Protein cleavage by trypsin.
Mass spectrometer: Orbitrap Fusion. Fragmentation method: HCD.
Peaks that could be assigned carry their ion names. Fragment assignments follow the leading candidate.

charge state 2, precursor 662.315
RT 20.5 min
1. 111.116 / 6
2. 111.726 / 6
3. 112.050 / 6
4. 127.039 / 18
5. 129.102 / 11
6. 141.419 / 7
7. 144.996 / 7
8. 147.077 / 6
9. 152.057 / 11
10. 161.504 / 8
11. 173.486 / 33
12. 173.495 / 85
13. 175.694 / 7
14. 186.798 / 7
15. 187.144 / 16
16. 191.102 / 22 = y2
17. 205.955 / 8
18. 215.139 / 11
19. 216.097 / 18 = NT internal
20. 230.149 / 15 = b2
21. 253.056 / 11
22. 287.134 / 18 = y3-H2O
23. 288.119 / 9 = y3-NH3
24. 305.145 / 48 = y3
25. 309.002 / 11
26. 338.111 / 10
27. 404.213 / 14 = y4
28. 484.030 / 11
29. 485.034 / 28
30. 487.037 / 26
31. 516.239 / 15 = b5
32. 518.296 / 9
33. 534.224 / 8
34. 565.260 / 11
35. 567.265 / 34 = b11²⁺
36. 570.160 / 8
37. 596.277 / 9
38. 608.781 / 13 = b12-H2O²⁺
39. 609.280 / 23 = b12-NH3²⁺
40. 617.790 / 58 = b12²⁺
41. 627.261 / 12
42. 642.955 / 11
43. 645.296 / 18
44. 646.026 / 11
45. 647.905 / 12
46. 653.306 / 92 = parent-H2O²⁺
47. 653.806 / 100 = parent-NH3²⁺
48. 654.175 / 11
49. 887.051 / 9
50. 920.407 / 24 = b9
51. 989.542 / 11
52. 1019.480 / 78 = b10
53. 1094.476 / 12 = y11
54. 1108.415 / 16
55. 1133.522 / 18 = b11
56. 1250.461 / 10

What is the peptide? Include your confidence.
TKNGDSGM[Oxidation]LVNTA, very strong

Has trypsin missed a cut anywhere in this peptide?
Yes, 1; the enzyme did not cut after K2.

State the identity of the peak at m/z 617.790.
The m/z 617.790 peak is b12²⁺, meaning the first 12 residues (TKNGDSGMLVNT), charge 2+.

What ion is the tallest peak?
For m/z 653.806, the assignment is parent-NH3²⁺: the whole peptide after loss of ammonia.

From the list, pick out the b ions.
b2, b5, b9, b10, b11 and b12.